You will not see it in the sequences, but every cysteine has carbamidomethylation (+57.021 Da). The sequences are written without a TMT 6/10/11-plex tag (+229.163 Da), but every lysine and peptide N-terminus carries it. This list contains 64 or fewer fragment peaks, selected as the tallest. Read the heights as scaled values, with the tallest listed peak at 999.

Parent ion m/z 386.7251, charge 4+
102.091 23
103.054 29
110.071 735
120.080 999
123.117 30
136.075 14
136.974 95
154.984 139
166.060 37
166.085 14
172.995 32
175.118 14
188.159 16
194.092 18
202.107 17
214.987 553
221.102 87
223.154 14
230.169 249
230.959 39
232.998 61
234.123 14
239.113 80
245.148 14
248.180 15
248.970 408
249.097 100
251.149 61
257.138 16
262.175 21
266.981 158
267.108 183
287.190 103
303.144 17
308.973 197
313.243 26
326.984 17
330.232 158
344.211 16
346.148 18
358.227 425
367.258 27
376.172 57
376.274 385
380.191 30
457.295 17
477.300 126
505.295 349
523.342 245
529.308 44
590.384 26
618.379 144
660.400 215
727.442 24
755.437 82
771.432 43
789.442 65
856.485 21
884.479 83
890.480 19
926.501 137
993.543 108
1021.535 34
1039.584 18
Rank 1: GAFLHEHFK (0.99)
Molecular formula: C68[13C]8H112N16[15N]2O16
Cleavages seen: 8 of 8
From protein: Uncharacterized protein (NEMVEDRAFT_v1g246058, A7SLN3)
Residues: 182-190
Taxon: Nematostella vectensis
Measured neutral mass: 1542.871 Da
Residues whose order the peaks leave open: none
Identified fragments:
y1+	376.274
y2+	523.342
y2++	262.175
y3+	660.400
y4+	789.442
y5+	926.501
y6+	1039.584
b1+	287.190
b2+	358.227
b3+	505.295
b4+	618.379
b5+	755.437
b6+	884.479
b7+	1021.535
y4-H2O+	771.432
a2+	330.232
a3+	477.300
a4+	590.384
a5+	727.442
a6+	856.485
a7+	993.543
internal LH-CO	223.154
internal HE-CO	239.113
internal HE-H2O	249.097
internal LH	251.149
internal HE	267.108
internal LHE	380.191
immonium H	110.071
immonium F	120.080
intact tag	230.169

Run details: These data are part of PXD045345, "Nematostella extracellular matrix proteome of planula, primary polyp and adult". Organism of origin: Nematostella vectensis. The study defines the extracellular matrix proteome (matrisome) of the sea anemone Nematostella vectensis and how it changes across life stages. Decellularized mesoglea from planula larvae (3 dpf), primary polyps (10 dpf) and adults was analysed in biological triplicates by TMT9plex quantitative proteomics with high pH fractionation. Recorded for this sample: material: decellularized mesoglea (extracellular matrix). Proteins were cut into peptides with trypsin. The instrument used was Q Exactive.